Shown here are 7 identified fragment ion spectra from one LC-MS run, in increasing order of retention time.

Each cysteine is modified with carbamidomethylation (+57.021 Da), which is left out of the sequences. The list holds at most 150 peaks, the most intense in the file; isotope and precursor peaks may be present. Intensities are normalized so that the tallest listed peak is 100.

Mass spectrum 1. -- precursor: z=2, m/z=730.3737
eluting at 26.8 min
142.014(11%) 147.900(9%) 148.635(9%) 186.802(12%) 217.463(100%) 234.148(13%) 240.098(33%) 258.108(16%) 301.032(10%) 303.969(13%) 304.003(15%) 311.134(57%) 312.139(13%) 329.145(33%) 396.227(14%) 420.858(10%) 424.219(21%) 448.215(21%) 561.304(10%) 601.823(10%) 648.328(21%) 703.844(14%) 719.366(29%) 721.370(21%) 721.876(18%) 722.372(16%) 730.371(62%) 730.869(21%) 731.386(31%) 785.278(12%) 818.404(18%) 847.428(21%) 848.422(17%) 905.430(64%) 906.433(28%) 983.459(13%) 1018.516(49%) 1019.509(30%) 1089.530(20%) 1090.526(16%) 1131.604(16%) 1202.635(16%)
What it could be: {"EQAILSSSSHSVSK": 0.90}
Calculated monoisotopic mass: 1458.7314 Da; Protein match: Uncharacterized protein map1ab isoform X1 (map1ab, A0AC58IY35); Residues: 1303-1316; Precursor neutral mass: 1458.733 Da
Assignments: y(2) 234.148, y(8) 818.404, y(9) 905.430, y(10) 1018.516, y(11) 1131.604, y(12) 1202.635, y(12)^2 601.823, b(2) 258.108, b(3) 329.145, b(2)-H2O 240.098, b(3)-H2O 311.134, b(4)-H2O 424.219, parent-H2O^2 721.370, parent^2 730.371, b(3)-H2O iso1 312.139, parent-H2O^2 iso1 721.876, parent-H2O^2 iso2 722.372, parent^2 iso1 730.869, y(9) iso1 906.433

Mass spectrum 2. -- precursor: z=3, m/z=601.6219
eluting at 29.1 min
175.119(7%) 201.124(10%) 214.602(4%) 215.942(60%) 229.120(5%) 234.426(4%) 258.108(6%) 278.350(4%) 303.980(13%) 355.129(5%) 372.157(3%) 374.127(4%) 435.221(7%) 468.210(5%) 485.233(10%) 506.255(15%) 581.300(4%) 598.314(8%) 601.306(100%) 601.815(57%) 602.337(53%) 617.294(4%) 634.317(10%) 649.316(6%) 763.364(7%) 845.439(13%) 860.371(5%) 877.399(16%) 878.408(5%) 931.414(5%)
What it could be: {"LNQELQEANEQANSSK": 0.90}
Calculated monoisotopic mass: 1801.8442 Da; Protein match: Sarcolemma associated protein (slmapb, Q7ZVP6); Residues: 37-52; Precursor neutral mass: 1801.844 Da
Assignments: y(4) 435.221, y(5) 506.255, y(6) 634.317, y(7) 763.364, y(8) 877.399, b(4) 485.233, b(5) 598.314, y(6)-NH3 617.294, y(8)-NH3 860.371, y(9)-NH3 931.414, b(4)-NH3 468.210, b(5)-NH3 581.300, int QE 258.108, y(8) iso1 878.408

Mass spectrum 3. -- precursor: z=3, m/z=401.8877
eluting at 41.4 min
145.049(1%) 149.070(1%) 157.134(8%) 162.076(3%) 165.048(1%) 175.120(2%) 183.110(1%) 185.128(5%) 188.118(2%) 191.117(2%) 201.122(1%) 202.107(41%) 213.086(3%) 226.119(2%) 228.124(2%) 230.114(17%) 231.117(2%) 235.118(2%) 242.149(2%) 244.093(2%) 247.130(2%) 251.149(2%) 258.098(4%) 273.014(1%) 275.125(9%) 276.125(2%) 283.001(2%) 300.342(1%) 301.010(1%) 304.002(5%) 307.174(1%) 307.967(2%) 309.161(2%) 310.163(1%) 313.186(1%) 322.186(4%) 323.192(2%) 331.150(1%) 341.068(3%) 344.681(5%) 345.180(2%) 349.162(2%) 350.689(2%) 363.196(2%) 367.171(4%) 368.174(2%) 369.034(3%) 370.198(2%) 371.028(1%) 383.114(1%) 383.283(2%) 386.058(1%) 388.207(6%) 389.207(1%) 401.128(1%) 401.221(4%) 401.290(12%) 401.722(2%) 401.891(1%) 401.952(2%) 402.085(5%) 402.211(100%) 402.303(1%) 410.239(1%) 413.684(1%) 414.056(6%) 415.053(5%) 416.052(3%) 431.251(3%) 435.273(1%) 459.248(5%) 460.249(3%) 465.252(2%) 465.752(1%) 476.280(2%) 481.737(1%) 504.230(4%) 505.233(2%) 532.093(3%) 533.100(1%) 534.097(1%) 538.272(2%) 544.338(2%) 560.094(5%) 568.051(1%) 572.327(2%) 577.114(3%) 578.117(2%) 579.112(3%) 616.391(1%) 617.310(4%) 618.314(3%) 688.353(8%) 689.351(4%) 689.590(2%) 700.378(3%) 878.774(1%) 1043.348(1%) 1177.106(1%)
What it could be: {"KLDFSHITSR": 0.90}
Calculated monoisotopic mass: 1202.6408 Da; Protein match: Microtubule-associated protein (map4l, E7FBI2); Residues: 919-928; Precursor neutral mass: 1202.641 Da
Assignments: y(1) 175.120, y(3) 363.196, y(4) 476.280, y(5)^2 307.174, y(6) 700.378, y(6)^2 350.689, y(8)^2 481.737, y(9)^2 538.272, y(4)-NH3 459.248, y(4)-NH3 iso1 460.249

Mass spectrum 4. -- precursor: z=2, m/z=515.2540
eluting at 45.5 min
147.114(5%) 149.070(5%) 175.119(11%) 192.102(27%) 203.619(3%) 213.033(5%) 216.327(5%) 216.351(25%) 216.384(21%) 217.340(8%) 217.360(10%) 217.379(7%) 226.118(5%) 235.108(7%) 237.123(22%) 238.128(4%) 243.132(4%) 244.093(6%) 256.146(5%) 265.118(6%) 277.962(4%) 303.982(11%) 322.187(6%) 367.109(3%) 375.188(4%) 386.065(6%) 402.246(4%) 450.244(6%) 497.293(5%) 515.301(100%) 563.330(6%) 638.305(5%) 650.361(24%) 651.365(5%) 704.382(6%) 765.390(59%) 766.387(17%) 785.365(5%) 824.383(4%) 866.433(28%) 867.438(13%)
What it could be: {"YTDSLQFR": 0.99}
Calculated monoisotopic mass: 1028.4927 Da; Precursor neutral mass: 1028.493 Da
Assignments: y(1) 175.119, y(2) 322.187, y(3) 450.244, y(4) 563.330, y(5) 650.361, y(6) 765.390, y(7) 866.433, b(2) 265.118, a(2) 237.123, a(2) iso1 238.128, y(5) iso1 651.365, y(6) iso1 766.387, y(7) iso1 867.438

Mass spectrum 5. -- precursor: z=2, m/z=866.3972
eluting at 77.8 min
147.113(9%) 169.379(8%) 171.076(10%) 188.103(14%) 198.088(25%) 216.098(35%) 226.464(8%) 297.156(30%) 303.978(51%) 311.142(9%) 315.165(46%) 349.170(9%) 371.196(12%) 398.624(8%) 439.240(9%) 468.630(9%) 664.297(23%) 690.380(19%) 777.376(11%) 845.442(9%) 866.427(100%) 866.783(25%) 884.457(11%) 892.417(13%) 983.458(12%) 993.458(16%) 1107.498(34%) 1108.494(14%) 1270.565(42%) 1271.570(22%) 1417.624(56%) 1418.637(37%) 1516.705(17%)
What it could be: {"NTVFYNTDLWEDSK": 0.99}
Calculated monoisotopic mass: 1730.7788 Da; Protein match: Synaptic vesicle glycoprotein 2Ba (sv2ba, A2RV23); Residues: 501-514; Precursor neutral mass: 1730.780 Da
Assignments: y(1) 147.113, y(3) 349.170, y(5) 664.297, y(6) 777.376, y(7) 892.417, y(8) 993.458, y(9) 1107.498, y(10) 1270.565, y(11) 1417.624, y(12) 1516.705, b(2) 216.098, b(3) 315.165, b(2)-H2O 198.088, b(3)-H2O 297.156, a(2) 188.103, int FY 311.142, y(9) iso1 1108.494, y(10) iso1 1271.570, y(11) iso1 1418.637

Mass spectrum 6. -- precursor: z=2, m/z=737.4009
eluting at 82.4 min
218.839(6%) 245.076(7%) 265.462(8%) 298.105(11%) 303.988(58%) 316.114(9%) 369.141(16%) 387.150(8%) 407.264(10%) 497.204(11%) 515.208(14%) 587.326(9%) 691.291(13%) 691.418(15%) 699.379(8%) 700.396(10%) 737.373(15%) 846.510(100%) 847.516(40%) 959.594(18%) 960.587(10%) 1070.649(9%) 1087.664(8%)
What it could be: {"EDAAQIPATGLFIK": 0.90}
Calculated monoisotopic mass: 1472.7875 Da; Protein match: Serpin peptidase inhibitor, clade A (Alpha-1 antiproteinase, antitrypsin), member 10a precursor (serpina10a, A4IG87); Residues: 105-118; Precursor neutral mass: 1472.787 Da
Assignments: y(3) 407.264, y(8) 846.510, y(9) 959.594, y(10) 1087.664, b(2) 245.076, b(3) 316.114, b(4) 387.150, b(5) 515.208, b(3)-H2O 298.105, b(4)-H2O 369.141, b(5)-H2O 497.204, y(8) iso1 847.516

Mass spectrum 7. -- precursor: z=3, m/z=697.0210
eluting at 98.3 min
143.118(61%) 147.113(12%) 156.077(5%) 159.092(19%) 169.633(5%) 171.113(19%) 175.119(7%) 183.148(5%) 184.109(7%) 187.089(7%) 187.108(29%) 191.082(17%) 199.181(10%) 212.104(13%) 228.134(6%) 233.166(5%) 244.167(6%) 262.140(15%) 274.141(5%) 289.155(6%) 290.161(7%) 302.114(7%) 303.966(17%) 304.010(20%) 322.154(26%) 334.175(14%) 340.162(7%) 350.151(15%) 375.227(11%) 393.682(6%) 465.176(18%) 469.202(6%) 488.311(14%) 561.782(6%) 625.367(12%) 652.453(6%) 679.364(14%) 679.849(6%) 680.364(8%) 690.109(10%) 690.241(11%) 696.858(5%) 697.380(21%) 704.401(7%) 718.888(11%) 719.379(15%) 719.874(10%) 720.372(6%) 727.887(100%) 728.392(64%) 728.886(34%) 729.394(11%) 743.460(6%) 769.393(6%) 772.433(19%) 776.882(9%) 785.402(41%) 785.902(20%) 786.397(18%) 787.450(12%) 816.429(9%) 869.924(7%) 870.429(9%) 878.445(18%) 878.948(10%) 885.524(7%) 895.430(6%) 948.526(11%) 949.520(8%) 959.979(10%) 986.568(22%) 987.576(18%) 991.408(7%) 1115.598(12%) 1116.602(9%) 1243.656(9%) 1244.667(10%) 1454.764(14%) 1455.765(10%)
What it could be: {"GIYWDPNQETIFHLIDK": 0.99}
Calculated monoisotopic mass: 2088.0316 Da; Protein match: Carotenoid-cleaving dioxygenase, mitochondrial (bco2a, F1QU45); Residues: 314-330; Precursor neutral mass: 2088.041 Da
Assignments: y(1) 147.113, y(2) 262.140, y(3) 375.227, y(4) 488.311, y(5) 625.367, y(6) 772.433, y(7) 885.524, y(8) 986.568, y(9) 1115.598, y(10) 1243.656, y(11)^2 679.364, y(12) 1454.764, y(12)^2 727.887, y(13)^2 785.402, y(14)^2 878.445, y(15)^2 959.979, b(2) 171.113, b(3) 334.175, y(12)-H2O^2 718.888, y(12)-NH3^2 719.379, y(13)-NH3^2 776.882, y(14)-NH3^2 869.924, a(2) 143.118, int PN-CO 184.109, int PN 212.104, int WD 302.114, int YW-CO 322.154, int PNQ 340.162, int YW 350.151, int YWD 465.176, int PNQE 469.202, W immonium 159.092, y(12)-NH3^2 iso1 719.874, y(12)-NH3^2 iso2 720.372, y(12)^2 iso1 728.392, y(13)^2 iso1 785.902, y(13)^2 iso2 786.397, y(14)-NH3^2 iso1 870.429, y(14)^2 iso1 878.948, y(8) iso1 987.576, y(9) iso1 1116.602, y(10) iso1 1244.667, y(12) iso1 1455.765

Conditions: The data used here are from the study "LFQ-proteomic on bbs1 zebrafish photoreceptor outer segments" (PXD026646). Material from Danio rerio was analysed. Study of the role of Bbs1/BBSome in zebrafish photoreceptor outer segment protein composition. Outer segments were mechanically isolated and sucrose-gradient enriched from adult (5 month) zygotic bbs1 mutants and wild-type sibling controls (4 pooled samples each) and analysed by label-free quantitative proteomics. For digestion, trypsin was used. How were the spectra acquired? On Q Exactive HF, using HCD.